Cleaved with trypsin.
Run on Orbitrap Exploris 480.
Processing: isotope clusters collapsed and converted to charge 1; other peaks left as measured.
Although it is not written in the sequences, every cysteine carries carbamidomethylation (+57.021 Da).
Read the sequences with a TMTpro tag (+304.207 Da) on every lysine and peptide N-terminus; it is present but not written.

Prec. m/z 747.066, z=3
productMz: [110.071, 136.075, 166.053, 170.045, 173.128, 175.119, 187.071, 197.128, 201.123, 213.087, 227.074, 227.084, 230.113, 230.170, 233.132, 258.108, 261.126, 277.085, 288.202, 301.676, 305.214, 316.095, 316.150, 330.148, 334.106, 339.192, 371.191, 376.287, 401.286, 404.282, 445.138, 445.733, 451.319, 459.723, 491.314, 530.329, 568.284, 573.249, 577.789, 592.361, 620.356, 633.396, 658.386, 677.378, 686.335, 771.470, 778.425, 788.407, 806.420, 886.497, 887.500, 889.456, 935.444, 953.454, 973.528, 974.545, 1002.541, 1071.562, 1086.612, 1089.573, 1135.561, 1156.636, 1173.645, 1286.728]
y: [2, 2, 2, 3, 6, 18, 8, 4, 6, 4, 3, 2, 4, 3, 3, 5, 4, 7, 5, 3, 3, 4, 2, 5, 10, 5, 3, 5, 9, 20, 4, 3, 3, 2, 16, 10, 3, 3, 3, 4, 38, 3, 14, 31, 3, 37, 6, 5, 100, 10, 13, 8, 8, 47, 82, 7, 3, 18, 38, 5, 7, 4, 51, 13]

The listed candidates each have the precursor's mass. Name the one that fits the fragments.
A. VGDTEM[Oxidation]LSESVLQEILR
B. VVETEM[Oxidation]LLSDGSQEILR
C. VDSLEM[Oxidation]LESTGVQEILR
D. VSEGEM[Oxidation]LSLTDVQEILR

D = VSEGEM[Oxidation]LSLTDVQEILR.

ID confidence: secure, 99%
Labelled peaks:
m/z 173.128: LS-CO internal
m/z 175.119: y1
m/z 187.071: EG internal
m/z 201.123: LS internal
m/z 230.113: QE-CO internal
m/z 233.132: M[Oxidation]L-CO internal
m/z 258.108: QE internal
m/z 261.126: M[Oxidation]L internal
m/z 277.085: EM[Oxidation] internal
m/z 288.202: y2
m/z 305.214: tag ion
m/z 316.095: GEM[Oxidation]-H2O internal
m/z 316.150: TDV internal
m/z 334.106: GEM[Oxidation] internal
m/z 371.191: QEI internal
m/z 376.287: a1
m/z 401.286: y3
m/z 404.282: b1
m/z 491.314: b2
m/z 530.329: y4
m/z 592.361: a3
m/z 620.356: b3
m/z 658.386: y5
m/z 677.378: b4
m/z 778.425: a5
m/z 788.407: b5-H2O
m/z 806.420: b5
m/z 889.456: b6-CH4SO
m/z 935.444: b6-H2O
m/z 953.454: b6
m/z 973.528: y8
m/z 1002.541: b7-CH4SO
m/z 1086.612: y9
m/z 1089.573: b8-CH4SO
m/z 1135.561: b8-H2O
m/z 1173.645: y10
m/z 1286.728: y11